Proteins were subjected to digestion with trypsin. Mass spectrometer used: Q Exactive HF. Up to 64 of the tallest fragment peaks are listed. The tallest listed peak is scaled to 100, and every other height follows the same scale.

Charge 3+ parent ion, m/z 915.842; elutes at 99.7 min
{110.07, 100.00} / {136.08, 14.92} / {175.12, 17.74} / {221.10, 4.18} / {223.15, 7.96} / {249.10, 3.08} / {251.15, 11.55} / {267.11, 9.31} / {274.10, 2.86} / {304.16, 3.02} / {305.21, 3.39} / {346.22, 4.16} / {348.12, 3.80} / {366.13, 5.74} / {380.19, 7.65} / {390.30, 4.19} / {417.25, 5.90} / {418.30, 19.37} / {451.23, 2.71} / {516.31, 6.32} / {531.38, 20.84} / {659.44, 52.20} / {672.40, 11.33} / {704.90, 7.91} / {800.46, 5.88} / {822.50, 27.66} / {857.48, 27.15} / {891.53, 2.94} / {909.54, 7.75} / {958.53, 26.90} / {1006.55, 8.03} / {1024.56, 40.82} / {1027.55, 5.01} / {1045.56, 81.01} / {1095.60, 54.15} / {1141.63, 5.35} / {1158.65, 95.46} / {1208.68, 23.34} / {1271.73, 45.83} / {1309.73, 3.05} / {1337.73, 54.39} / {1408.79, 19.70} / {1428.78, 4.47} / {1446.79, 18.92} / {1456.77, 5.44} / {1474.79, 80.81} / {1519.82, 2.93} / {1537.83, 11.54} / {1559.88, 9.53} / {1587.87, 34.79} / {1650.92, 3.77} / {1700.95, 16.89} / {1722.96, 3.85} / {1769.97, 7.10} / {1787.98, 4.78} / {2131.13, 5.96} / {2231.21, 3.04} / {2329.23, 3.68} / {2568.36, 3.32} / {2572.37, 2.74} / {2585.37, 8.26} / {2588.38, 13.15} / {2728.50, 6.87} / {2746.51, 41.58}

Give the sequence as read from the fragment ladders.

With m/z 915.842 and charge 3+, the precursor has a neutral mass of 2744.504 Da.

y series, C-terminal residue first, counted from water plus a proton (19.018):
y1 175.12: +156.10 = R
y2 304.16: +129.04 = E
y3 417.25: +113.09 = L/I
y4 516.31: +99.06 = V
y? 672.40: +156.09 = perhaps R, or G + V (order unknown)
y? 800.46: +128.06 = Q
y? 857.48: +57.02 = G
y? 958.53: +101.05 = T
y? 1045.56: +87.03 = S
y? 1158.65: +113.09 = L/I
y? 1271.73: +113.08 = L/I
y? 1408.79: +137.06 = H
y? 1537.83: +129.04 = E
y? 1650.92: +113.09 = L/I
Taking the last y ion from MH+ leaves 1094.59 = a stretch that the mass alone does not identify

Start at 1.007 (a proton) and follow the b series from the N-terminus:
b1 418.30: +417.29 = L/I with the terminal +304.21
b2 531.38: +113.08 = L/I
b3 659.44: +128.06 = Q
b4 822.50: +163.06 = Y
b5 909.54: +87.04 = S
b6 1024.56: +115.02 = D
b7 1095.60: +71.04 = A
b8 1208.68: +113.08 = L/I
b9 1337.73: +129.05 = E
b10 1474.79: +137.06 = H
b11 1587.87: +113.08 = L/I
b12 1700.95: +113.08 = L/I
b13 1787.98: +87.03 = S
b? 2131.13: +343.15 = a stretch that the mass alone does not identify

Given the precursor mass, the b ion at 2131.13 and the y ion at 672.40 break bonds that are 57.01 apart: G
Given the precursor mass, the b ion at 2131.13 and the y ion at 516.31 break bonds that are 99.08 apart: V

With a calculated mass of 2744.503 Da, (+304.21)-LLQYSDALEHLLSTGQGVVLER is the matched peptide. Note that the steps do not separate L from I.

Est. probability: 99%
Interpreted peaks: Imm-H (110.07); Imm-Y (136.08); y1 (175.12); HL-CO internal (223.15); EH-H2O internal (249.10); HL internal (251.15); EH internal (267.11); SDA internal (274.10); y2 (304.16); cleaved tag (305.21); YSD-H2O internal (348.12); YSD internal (366.13); LEH internal (380.19); a1 (390.30); y3 (417.25); b1 (418.30); ALEH internal (451.23); y4 (516.31); b2 (531.38); b3 (659.44); y6 (672.40); y13(2+) (704.90); y7 (800.46); b4 (822.50); y8 (857.48); b5-H2O (891.53); b5 (909.54); y9 (958.53); b6-H2O (1006.55); b6 (1024.56); y10-H2O (1027.55); y10 (1045.56); b7 (1095.60); y11 (1158.65); b8 (1208.68); y12 (1271.73); a9 (1309.73); b9 (1337.73); y13 (1408.79); a10 (1446.79); b10-H2O (1456.77); b10 (1474.79); y14-H2O (1519.82); y14 (1537.83); a11 (1559.88); b11 (1587.87); y15 (1650.92); b12 (1700.95); b13-H2O (1769.97); b13 (1787.98); b17 (2131.13)